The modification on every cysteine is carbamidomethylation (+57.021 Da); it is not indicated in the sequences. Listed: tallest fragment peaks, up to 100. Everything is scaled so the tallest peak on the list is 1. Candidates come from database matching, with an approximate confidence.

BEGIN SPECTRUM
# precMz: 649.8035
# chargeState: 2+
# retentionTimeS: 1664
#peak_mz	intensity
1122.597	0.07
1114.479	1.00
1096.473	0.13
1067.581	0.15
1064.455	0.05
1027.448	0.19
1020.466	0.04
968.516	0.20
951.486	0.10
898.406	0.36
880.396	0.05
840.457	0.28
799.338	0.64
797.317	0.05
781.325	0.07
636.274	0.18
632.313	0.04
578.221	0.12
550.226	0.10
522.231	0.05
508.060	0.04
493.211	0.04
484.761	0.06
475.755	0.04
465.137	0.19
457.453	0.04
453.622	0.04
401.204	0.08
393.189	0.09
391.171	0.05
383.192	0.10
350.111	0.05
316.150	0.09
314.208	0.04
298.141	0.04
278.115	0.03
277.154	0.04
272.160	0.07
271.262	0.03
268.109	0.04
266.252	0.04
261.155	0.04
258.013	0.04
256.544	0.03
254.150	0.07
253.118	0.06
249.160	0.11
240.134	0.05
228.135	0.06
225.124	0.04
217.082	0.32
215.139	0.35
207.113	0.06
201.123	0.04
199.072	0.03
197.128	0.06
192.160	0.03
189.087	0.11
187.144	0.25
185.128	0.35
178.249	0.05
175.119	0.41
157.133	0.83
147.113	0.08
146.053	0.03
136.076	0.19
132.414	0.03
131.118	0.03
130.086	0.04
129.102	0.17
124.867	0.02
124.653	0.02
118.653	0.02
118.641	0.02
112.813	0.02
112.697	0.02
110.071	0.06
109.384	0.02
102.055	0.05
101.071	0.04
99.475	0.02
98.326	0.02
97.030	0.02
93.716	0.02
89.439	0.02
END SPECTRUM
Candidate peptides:
- AISEVYNEW[Dioxidation]R - good, 90%
Modified residues: dioxidation on W9; Theoretical neutral mass: 1297.5939 Da; Precursor error: -1.1 ppm; Bond coverage: 8 of 9; Observed mass: 1297.592 Da; Residues the ladder does not order: A1-I2
Fragment annotation: y1 175.119, y2 393.189, y3 522.231, y4 636.274, y5 799.338, y6 898.406, y7 1027.448, y8 1114.479, b2 185.128, b3 272.160, b4 401.204, y5-H2O 781.325, y5-H2O²⁺ 391.171, y6-H2O 880.396, y8-H2O 1096.473, b3-H2O 254.150, b4-H2O 383.192, a2 157.133, int. SE-CO 189.087, int. SE-H2O 199.072, int. IS 201.123, int. SE 217.082, int. YN 278.115, int. SEV-H2O 298.141, int. SEV 316.150, imm E 102.055, imm Y 136.076

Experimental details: Sample origin: Prevotella intermedia ATCC 25611 = DSM 20706. The sample: strain: ATCC 25611. Enzyme used for proteolysis: trypsin. The measurements were made on Orbitrap Fusion Lumos.